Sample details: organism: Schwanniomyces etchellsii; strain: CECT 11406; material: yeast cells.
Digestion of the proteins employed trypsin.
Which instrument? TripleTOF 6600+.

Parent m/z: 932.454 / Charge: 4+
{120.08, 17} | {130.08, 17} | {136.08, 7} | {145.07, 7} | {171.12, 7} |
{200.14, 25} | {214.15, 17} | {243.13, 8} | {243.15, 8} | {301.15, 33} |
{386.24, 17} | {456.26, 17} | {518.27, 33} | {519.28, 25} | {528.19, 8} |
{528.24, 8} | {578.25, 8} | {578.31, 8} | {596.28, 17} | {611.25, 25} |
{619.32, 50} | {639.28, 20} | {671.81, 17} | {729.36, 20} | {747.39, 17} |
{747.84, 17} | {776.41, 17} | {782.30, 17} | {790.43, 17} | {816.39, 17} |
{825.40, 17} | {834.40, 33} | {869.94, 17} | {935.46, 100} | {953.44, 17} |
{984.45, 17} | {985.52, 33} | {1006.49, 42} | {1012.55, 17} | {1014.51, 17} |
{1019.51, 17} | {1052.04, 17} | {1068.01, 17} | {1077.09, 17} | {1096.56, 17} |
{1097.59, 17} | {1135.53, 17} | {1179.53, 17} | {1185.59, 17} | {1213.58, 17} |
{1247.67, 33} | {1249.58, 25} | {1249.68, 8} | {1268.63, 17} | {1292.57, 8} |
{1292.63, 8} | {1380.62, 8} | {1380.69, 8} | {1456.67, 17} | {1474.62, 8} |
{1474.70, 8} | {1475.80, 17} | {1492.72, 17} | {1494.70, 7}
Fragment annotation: y4 (518.27), y5 +T (619.32), y6 +Q (747.39), y7 +S (834.40), y8 +T (935.46), y9 +A (1006.49), y10 +E (1135.53), y11 +N (1249.58), b3 +SVN (301.15), y6-H2O (729.36), y7-H2O (816.39), y13-NH3 (1474.70), y21-NH3²⁺ (1213.58), b9-NH3 (953.44), b13-H2O (1380.62), b14-NH3 (1494.70)
Hits: {"SVNIGDQQQNEANLNLLQQQLENEATSQTQQSR": "highly likely, 90%"}
PTMs: none | Elemental formula: C150H248N50O61 | Theoretical neutral mass: 3725.7841 Da | Matched intensity: 37% | Backbone bonds with an ion: 9 of 32 | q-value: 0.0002 | Neutral mass: 3725.787 Da